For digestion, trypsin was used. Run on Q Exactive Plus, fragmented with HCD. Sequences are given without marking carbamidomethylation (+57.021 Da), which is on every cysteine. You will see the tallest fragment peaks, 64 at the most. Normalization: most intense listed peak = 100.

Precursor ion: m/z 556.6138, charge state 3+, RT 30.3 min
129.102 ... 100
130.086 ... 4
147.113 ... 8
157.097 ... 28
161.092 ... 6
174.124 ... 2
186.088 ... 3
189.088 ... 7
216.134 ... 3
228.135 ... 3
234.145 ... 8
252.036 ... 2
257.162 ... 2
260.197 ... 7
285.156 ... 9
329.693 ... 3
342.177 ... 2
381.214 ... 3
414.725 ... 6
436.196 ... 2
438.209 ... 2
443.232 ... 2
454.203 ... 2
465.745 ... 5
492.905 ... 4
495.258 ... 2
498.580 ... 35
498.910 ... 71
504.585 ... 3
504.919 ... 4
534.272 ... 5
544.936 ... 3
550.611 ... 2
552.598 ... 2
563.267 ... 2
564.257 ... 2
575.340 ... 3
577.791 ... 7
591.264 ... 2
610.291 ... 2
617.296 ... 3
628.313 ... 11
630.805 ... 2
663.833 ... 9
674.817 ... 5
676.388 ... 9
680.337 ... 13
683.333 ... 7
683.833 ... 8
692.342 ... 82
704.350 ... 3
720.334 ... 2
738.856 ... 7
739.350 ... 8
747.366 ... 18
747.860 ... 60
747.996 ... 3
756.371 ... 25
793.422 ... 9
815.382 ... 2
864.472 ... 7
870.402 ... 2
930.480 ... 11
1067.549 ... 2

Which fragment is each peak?
147.113 [y1]; 234.145 [y2]; 381.214 [y3]; 495.258 [y4]; 680.337 [y6]; 793.422 [y7]; 930.480 [y8]; 465.745 [y8++]; 534.272 [y9++]; 577.791 [y10++]; 628.313 [y11++]; 663.833 [y12++]; 692.342 [y13++]; 756.371 [y14++]; 504.585 [y14+++]; 157.097 [b2]; 285.156 [b3]; 342.177 [b4]; 438.209 [b9++]; 130.086 [y1-NH3]; 216.134 [y2-H2O]; 683.333 [y13-H2O++]; 683.833 [y13-NH3++]; 747.366 [y14-H2O++]; 747.860 [y14-NH3++]; 129.102 [a2]; 257.162 [a3]; 550.611 [prec-H2O+++]; 161.092 [int TS-CO]; 186.088 [int QG]; 189.088 [int TS]; 228.135 [int VQ]; 504.919 [y14+++ 13C]

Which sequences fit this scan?
GVQGATSHHLGQNFSK
Confidence: near certain